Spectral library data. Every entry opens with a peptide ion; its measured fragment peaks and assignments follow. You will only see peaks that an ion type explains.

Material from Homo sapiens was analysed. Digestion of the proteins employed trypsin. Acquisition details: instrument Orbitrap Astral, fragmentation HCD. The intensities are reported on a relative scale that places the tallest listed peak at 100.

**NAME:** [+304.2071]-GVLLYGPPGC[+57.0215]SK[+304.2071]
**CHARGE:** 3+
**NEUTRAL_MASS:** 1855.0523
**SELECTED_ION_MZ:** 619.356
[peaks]
mz = 136.075, intensity = 82, assignment = Y immonium
mz = 155.081, intensity = 19, assignment = internal GP
mz = 252.132, intensity = 20, assignment = internal GPP
mz = 362.234, intensity = 29, assignment = b1
mz = 426.730, intensity = 26, assignment = y5++
mz = 451.318, intensity = 50, assignment = y1
mz = 461.305, intensity = 75, assignment = b2
mz = 475.257, intensity = 90, assignment = y6++
mz = 494.761, intensity = 13, assignment = y7-H2O++
mz = 538.352, intensity = 26, assignment = y2
mz = 574.387, intensity = 99, assignment = b3
mz = 687.473, intensity = 100, assignment = b4
mz = 698.378, intensity = 31, assignment = y3
mz = 755.399, intensity = 22, assignment = y4
mz = 834.455, intensity = 17, assignment = y5-H2O
mz = 852.451, intensity = 93, assignment = y5
mz = 907.552, intensity = 86, assignment = b6
//
Probability correct: 99%

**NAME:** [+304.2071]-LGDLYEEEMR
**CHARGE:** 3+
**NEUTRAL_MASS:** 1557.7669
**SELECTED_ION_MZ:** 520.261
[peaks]
mz = 112.087, intensity = 6, assignment = R-NH3 immonium
mz = 136.075, intensity = 100, assignment = Y immonium
mz = 158.092, intensity = 11, assignment = y1-NH3
mz = 173.054, intensity = 2, assignment = internal GD
mz = 175.118, intensity = 12, assignment = y1
mz = 241.081, intensity = 5, assignment = internal EE-H2O
mz = 259.092, intensity = 5, assignment = internal EE
mz = 265.118, intensity = 9, assignment = internal YE-CO
mz = 289.131, intensity = 12, assignment = y2-NH3
mz = 293.112, intensity = 4, assignment = internal YE
mz = 305.214, intensity = 8, assignment = tag ion
mz = 306.158, intensity = 27, assignment = y2
mz = 338.140, intensity = 2, assignment = y5-H2O++
mz = 417.190, intensity = 5, assignment = y3-H2O
mz = 418.299, intensity = 10, assignment = b1
mz = 435.200, intensity = 10, assignment = y3
mz = 475.321, intensity = 7, assignment = b2
mz = 546.234, intensity = 9, assignment = y4-H2O
mz = 564.243, intensity = 21, assignment = y4
mz = 590.344, intensity = 88, assignment = b3
mz = 675.276, intensity = 9, assignment = y5-H2O
mz = 675.436, intensity = 4, assignment = a4
mz = 693.284, intensity = 52, assignment = y5
mz = 703.428, intensity = 37, assignment = b4
mz = 856.358, intensity = 12, assignment = y6
mz = 866.500, intensity = 10, assignment = b5
//
Probability correct: 99%